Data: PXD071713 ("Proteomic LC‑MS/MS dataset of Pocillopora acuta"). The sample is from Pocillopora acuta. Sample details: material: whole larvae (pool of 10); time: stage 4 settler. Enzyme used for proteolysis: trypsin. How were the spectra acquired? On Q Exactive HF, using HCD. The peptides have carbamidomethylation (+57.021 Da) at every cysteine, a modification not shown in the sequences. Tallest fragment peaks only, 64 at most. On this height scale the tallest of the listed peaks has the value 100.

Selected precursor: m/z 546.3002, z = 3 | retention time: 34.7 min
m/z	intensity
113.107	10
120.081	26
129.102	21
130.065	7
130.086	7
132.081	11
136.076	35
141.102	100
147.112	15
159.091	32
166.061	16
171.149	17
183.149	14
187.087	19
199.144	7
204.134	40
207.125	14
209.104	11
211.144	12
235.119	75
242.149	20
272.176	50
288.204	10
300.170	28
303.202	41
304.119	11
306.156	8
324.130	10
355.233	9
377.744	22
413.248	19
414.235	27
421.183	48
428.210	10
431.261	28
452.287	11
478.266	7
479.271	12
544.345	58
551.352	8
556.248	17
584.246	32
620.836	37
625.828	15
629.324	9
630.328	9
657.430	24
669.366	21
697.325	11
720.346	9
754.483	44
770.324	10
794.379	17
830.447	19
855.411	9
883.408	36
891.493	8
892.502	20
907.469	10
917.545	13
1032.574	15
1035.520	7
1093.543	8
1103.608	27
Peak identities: y1+ (147.112), y2+ (204.134), y3+ (303.202), y4+ (431.261), y5+ (544.345), y6+ (657.430), y7+ (754.483), y7++ (377.744), y8+ (917.545), y9+ (1032.574), y10+ (1103.608), y11++ (620.836), y12++ (669.366), b2+ (300.170), b6+ (720.346), b7+ (883.408), b9+ (1093.543), y1-H2O+ (129.102), y1-NH3+ (130.086), y4-H2O+ (413.248), y4-NH3+ (414.235), a2+ (272.176), a7+ (855.411), int PL-CO (183.149), int PH-CO (207.125), int HA (209.104), int PL (211.144), int PH (235.119), int IQ (242.149), int PHA (306.156), int HAD (324.130), int LIQ (355.233), int PHAD (421.183), int PLIQ (452.287), int PLIQV (551.352), int PHADY (584.246), Y immonium (136.076), W immonium (159.091)
Proposed sequence: IWPHADYPLIQVGK
Probability correct: 99%
Modifications: none
Monoisotopic mass: 1635.8773 Da
Precursor error: +0.9 ppm
Explained intensity: 69%
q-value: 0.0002
Order taken from the database: I1-W2